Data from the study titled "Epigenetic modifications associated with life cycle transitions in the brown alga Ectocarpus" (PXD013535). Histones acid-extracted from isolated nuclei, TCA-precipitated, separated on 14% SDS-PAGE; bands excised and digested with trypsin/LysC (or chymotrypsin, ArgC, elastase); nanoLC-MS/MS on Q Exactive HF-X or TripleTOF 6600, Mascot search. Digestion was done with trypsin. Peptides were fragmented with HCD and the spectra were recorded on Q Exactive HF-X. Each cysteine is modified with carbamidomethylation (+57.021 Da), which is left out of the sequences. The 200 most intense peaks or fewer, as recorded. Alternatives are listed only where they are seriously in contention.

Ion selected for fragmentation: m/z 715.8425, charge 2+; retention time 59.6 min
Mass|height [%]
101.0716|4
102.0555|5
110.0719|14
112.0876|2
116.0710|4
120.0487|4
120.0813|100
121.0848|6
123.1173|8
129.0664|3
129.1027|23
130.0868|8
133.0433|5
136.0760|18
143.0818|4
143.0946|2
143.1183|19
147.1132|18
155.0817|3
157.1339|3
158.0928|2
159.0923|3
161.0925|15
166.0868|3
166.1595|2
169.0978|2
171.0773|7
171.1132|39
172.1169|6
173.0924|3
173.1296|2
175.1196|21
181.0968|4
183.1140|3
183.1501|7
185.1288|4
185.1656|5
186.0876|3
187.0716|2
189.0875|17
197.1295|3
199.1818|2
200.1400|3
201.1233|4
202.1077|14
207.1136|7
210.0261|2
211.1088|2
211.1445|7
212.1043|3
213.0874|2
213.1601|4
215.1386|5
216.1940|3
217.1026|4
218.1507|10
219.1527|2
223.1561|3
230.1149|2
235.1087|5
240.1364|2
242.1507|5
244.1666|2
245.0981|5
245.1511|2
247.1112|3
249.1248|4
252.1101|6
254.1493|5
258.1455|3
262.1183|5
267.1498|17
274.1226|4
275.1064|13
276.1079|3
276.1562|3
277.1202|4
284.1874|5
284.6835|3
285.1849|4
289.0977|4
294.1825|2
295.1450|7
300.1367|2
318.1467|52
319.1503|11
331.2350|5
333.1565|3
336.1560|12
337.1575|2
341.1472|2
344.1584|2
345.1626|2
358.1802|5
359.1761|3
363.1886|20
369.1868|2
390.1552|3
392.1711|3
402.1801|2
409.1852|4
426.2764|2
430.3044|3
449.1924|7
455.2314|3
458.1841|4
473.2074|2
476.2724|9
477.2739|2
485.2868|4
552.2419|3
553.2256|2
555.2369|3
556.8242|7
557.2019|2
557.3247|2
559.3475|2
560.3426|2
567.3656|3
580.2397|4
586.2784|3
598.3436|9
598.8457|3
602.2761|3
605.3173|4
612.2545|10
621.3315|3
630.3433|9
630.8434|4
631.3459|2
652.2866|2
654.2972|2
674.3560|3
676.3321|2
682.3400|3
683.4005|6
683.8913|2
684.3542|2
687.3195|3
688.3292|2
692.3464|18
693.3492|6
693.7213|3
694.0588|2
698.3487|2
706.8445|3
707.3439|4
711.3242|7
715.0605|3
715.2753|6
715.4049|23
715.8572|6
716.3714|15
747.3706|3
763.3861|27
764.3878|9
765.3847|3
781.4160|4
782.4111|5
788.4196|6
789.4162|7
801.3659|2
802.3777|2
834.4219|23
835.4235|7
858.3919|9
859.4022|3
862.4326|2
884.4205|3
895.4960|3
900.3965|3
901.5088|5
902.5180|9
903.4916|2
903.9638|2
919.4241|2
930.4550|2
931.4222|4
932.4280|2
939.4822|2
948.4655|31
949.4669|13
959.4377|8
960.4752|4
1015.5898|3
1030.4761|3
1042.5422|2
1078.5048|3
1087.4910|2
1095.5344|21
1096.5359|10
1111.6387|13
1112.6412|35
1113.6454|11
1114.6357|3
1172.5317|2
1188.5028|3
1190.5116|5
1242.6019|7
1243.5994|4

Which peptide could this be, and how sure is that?
TSFFNAASEISEK (0.99)

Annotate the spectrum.
| m/z | ion |
|---|---|
| 102.0555 | immonium E |
| 120.0813 | immonium F |
| 121.0848 | immonium F isotope |
| 129.1027 | y1-H2O |
| 130.0868 | y1-NH3 |
| 143.0818 | int. AA |
| 147.1132 | y1 |
| 158.0928 | int. NA-CO |
| 161.0925 | a2 |
| 171.0773 | b2-H2O |
| 173.1296 | int. IS-CO |
| 183.1140 | int. IS-H2O |
| 186.0876 | int. NA |
| 189.0875 | b2 |
| 201.1233 | int. IS |
| 207.1136 | int. SF-CO |
| 212.1043 | int. AAS-H2O |
| 230.1149 | int. AAS |
| 235.1087 | int. SF |
| 258.1455 | y2-H2O |
| 262.1183 | int. FN |
| 267.1498 | int. FF-CO |
| 276.1562 | y2 |
| 295.1450 | int. FF |
| 318.1467 | b3-H2O |
| 319.1503 | b3-H2O isotope |
| 333.1565 | int. FNA |
| 336.1560 | b3 |
| 337.1575 | b3 isotope |
| 344.1584 | int. NAAS |
| 363.1886 | y3 |
| 409.1852 | int. FFN |
| 476.2724 | y4 |
| 477.2739 | y4 isotope |
| 580.2397 | b5-NH3 |
| 605.3173 | y5 |
| 692.3464 | y6 |
| 693.3492 | y6 isotope |
| 706.8445 | parent-H2O 2+ |
| 707.3439 | parent-H2O 2+ isotope |
| 763.3861 | y7 |
| 764.3878 | y7 isotope |
| 765.3847 | y7 2nd isotope |
| 834.4219 | y8 |
| 835.4235 | y8 isotope |
| 930.4550 | y9-H2O |
| 948.4655 | y9 |
| 949.4669 | y9 isotope |
| 1078.5048 | y10-NH3 |
| 1095.5344 | y10 |
| 1096.5359 | y10 isotope |
| 1242.6019 | y11 |
| 1243.5994 | y11 isotope |
Probably mixed in: AVM[+15.9949]PLLNDEVIAK, charge 2, m/z 714.89; its peaks: b2 171.1132, y2 218.1507, y3 331.2350, y4 430.3044, y5 559.3475, y7 788.4196, y10 1111.6387